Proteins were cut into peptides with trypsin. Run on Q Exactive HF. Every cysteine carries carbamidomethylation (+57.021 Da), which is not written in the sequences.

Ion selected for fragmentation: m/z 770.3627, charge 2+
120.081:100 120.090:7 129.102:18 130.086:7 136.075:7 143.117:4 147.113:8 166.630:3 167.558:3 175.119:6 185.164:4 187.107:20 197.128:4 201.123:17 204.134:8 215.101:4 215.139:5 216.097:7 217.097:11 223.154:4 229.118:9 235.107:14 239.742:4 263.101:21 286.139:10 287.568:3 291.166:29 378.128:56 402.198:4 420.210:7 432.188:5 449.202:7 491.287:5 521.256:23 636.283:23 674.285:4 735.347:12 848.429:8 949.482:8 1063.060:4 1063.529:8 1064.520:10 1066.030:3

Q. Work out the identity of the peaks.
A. 120.081 -> Imm-F, 129.102 -> y1-H2O, 130.086 -> y1-NH3, 147.113 -> y1, 187.107 -> y2-NH3, 197.128 -> internal TL-H2O, 204.134 -> y2, 215.101 -> internal DV, 215.139 -> internal TL, 216.097 -> internal NT, 235.107 -> a2, 263.101 -> b2, 291.166 -> y3, 378.128 -> b3, 402.198 -> y4-H2O, 420.210 -> y4, 521.256 -> y5, 636.283 -> y6, 674.285 -> b6-H2O, 735.347 -> y7, 848.429 -> y8, 949.482 -> y9, 1063.529 -> y10

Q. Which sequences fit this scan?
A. FDDVNTLVDTESGK
Probability correct: 99%
Other candidates: none in contention